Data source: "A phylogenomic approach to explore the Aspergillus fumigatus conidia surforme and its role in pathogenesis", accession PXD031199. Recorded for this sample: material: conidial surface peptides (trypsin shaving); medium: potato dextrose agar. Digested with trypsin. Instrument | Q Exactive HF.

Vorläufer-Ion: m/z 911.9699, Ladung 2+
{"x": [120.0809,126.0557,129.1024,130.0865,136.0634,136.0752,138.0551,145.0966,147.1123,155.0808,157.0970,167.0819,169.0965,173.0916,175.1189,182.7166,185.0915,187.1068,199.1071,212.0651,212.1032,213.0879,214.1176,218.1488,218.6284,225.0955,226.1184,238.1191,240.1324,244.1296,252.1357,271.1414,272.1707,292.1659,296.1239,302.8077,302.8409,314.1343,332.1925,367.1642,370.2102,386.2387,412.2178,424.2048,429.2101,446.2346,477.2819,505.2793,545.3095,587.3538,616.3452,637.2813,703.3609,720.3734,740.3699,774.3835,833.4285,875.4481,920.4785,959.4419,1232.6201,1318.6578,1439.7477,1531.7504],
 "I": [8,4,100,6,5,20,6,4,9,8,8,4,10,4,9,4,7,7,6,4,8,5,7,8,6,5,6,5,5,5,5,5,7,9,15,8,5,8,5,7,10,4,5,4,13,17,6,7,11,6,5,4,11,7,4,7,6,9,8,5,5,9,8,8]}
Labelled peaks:
* 129.1024 = y1-H2O
* 130.0865 = y1-NH3
* 136.0752 = imm(Y)
* 147.1123 = y1
* 214.1176 = internal GGV
* 218.1488 = y2
* 226.1184 = internal GVS-H2O
* 244.1296 = internal GVS
* 292.1659 = b2
* 332.1925 = y3
* 429.2101 = y4-NH3
* 446.2346 = y4
* 477.2819 = a5
* 505.2793 = b5
* 545.3095 = y5
* 616.3452 = y6
* 703.3609 = y7
* 720.3734 = b8
* 875.4481 = y9
* 1318.6578 = y14
* 1531.7504 = y17
Peptide call: YKGGVSGALDTASAVNNAK
Confidence: confident
Next best: -
Monoisotopic mass: 1821.9221 Da
Explained intensity: 51%
Backbone bonds with an ion: 11 of 18
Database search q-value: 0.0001
Order not shown by the fragments: Y1-K2, G3-V5, S6-A8, L9-D10, T11-A12